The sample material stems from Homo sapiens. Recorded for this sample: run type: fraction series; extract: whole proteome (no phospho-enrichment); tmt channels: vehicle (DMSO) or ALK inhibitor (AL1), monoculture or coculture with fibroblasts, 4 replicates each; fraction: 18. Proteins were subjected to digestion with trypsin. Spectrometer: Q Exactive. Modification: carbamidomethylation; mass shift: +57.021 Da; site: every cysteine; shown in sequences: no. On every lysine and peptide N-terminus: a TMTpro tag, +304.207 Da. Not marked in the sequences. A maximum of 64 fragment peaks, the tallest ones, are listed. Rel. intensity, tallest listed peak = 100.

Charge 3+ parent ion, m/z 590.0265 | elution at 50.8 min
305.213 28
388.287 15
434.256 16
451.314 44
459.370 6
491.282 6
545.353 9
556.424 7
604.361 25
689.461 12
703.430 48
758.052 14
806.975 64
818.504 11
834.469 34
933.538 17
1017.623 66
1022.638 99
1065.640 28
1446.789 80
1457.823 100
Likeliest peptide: EGLVMVEVRK - 99%
Formula: C66[13C]14H140N16[15N]4O21S; Calculated monoisotopic mass: 1767.0574 Da; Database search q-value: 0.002; Protein match: Staphylococcal nuclease domain-containing protein 1 (SND1, Q7KZF4); Location: 858-867; Stretches of unproven order: E7-R9
Fragment ions: b4+ at 703.430, y1+ at 451.314, b5+ at 834.469, y6+ at 1065.640, tag ion at 305.213, b3+ at 604.361, b6+ at 933.538, b1+ at 434.256, y3-NH3+ at 689.461, y4-NH3+ at 818.504, b2+ at 491.282